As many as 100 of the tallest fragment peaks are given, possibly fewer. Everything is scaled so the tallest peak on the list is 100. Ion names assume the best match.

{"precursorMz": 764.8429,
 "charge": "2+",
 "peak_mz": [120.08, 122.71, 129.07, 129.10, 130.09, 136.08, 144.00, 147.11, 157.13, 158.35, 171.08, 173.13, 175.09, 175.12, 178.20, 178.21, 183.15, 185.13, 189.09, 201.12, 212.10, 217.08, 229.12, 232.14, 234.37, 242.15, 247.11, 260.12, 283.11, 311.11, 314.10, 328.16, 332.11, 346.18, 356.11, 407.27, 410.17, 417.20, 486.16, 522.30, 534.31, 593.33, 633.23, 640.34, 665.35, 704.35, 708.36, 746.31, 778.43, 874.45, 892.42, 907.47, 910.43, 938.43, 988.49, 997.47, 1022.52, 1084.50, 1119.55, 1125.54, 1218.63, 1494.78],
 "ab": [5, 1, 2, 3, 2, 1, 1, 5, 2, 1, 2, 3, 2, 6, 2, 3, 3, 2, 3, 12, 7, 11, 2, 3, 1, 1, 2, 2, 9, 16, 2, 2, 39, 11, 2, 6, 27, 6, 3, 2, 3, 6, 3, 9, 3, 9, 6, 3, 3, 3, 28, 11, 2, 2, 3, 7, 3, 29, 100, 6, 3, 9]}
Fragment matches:
120.08,imm(F)
129.10,y1-H2O
130.09,y1-NH3
147.11,y1
189.09,a2
217.08,b2
314.10,b3-H2O
332.11,b3
407.27,y3
522.30,y4
593.33,y5
708.36,y6
892.42,y7-H2O
910.43,y7
997.47,y8
1084.50,y9
ID: TDDISSW[Oxidation]DADFLK 90%
Mods: oxidation on W7 | Elemental formula: C67H97N15O26 | Monoisotopic mass: 1527.6729 Da | Bonds covered: 10 of 12 | Protein's organism: Spodoptera frugiperda | Precursor neutral mass: 1527.671 Da | Order not fixed by the main ion series: T1-D2, F11-L12

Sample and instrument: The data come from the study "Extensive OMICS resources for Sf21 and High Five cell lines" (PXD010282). Species in the dataset: Spodoptera frugiperda and Trichoplusia ni. The sample: strain: High Five; material: cells; extract: tryptic peptides, high pH reversed-phase prefractionated; method: MaxQuant Andromeda peak list, HCD FTMS. Cleaved with trypsin. These are deconvoluted peaks, so an ion of higher charge, the precursor included, can appear at its 1+ m/z.